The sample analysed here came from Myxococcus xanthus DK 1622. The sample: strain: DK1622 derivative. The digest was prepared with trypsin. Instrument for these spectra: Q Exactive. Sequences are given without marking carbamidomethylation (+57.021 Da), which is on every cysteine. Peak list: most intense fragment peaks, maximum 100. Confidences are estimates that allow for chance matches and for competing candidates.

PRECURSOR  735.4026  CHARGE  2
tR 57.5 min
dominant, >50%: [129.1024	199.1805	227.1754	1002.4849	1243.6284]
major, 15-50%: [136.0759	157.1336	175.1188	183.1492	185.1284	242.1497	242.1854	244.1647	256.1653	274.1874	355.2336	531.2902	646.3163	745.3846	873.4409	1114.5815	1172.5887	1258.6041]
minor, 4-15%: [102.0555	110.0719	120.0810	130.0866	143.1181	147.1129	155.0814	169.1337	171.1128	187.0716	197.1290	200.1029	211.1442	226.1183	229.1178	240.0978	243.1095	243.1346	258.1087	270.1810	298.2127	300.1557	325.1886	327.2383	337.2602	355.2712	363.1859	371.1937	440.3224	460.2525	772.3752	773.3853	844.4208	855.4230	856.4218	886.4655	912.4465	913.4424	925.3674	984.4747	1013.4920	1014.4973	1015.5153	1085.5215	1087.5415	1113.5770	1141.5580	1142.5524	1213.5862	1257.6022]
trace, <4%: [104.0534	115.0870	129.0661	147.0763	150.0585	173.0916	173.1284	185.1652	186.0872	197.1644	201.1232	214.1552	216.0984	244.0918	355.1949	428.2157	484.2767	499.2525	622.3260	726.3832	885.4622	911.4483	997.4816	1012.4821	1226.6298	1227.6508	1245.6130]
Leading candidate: LIAGLEQVDAGEVR (very high, 99%)
Modified residues: none; Chemical formula: C63H108N18O22; Share of listed intensity explained: 59%; Cleavages seen: 11 of 13; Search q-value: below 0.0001; From protein: Sugar ABC transporter, ATP-binding protein (MXAN_5377, Q1D1E6); Location: 48-61
What each peak is:
a2	199.18
y12	1243.63
b2	227.18
y9	1002.48
y6	646.32
y5	531.29
y8	873.44
y11	1172.59
y7	745.38
internal IA-CO	157.13
internal IAG	242.15
y1	175.12
internal IA	185.13
b4	355.23
y2	274.19
y4	460.25
a4	327.24
internal GLE	300.16
internal LEQ	371.19
internal GL-CO	143.12
y8-NH3	856.42
internal LE	243.13
y9-H2O	984.47
b3	298.21
internal EQ	258.11
internal GL	171.11
E immonium	102.06
internal DA	187.07
internal EV	229.12
internal EQ-H2O	240.10
internal EV-CO	201.12
internal AG	129.07
internal DAG	244.09
y8-H2O++	428.22